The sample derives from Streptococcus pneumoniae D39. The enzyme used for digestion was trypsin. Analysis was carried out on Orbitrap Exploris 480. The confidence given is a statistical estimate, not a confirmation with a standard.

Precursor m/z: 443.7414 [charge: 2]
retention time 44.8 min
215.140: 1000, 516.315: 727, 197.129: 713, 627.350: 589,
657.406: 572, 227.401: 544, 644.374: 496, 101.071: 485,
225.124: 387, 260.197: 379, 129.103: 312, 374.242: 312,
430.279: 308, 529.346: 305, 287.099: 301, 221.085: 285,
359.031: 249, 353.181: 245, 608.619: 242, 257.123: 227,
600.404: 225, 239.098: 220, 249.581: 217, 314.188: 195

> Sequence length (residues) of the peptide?
9 residues long.

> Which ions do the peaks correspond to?
430.279  y4+
529.346  y5+
657.406  y7+
287.099  b3+

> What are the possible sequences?
NDGAVALAR [high]

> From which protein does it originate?
Histidine triad protein (SPD_1037, A0A0H2ZNB0), residues 170 to 178; the same sequence is also encoded elsewhere (other genes: 1).